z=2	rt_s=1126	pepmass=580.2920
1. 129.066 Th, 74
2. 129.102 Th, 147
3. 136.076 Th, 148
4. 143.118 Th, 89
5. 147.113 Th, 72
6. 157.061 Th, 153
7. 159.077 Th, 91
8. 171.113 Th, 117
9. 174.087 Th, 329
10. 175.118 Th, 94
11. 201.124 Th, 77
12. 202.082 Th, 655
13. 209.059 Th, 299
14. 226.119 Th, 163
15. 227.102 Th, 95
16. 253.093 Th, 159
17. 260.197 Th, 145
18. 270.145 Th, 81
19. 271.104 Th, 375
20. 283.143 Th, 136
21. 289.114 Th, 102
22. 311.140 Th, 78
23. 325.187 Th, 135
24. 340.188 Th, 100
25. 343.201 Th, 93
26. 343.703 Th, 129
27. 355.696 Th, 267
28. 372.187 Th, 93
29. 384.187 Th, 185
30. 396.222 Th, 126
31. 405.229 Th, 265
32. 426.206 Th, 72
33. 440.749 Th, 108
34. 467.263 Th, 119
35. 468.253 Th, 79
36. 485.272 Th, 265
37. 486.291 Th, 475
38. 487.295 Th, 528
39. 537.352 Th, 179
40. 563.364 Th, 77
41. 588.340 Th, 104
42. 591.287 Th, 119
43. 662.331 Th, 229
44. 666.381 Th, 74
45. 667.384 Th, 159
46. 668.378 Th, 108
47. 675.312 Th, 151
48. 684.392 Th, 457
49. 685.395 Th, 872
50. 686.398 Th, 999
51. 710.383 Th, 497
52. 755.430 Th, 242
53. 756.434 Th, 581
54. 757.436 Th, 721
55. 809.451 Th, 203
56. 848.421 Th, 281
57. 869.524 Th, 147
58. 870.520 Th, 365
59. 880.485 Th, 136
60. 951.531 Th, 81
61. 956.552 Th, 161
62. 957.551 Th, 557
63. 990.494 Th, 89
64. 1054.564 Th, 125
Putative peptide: NKELPQVAASC
Certainty: 0.99
Not ruled out: none found
Formula: C48H82N14O17S
Mass error: -0.7 ppm
Explained intensity: 19%
Protein: 3-isopropylmalate dehydratase (Amuc_0667, B2UPW9)
Protein positions: 192-202
Neutral mass: 1158.569 Da
Order not fixed by the main ion series: N1-E3, P5-Q6, S10-C11
Peak labels: y2 (209.059); b2-NH3 (226.119); b6++ (355.696); b3 (372.187); b7-H2O++ (396.222); b7++ (405.229); b8++ (440.749); b4-H2O (467.263); b4 (485.272); y7 (675.312); b6 (710.383); b7 (809.451); b8 (880.485); b9 (951.531)
Probable second peptide in the scan: NSSLAPTPELK, 2+, precursor 578.81. Ions: y1 (147.113); b2 (202.082); y2 (260.197); b3 (289.114); y4 (486.291); y6 (684.392); y7 (755.430)

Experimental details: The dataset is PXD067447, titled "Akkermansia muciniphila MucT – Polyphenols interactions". The sample was obtained from Akkermansia muciniphila ATCC BAA-835. Protease used: trypsin. Mass spectrometer: Orbitrap Exploris 480. Fragmentation method: HCD.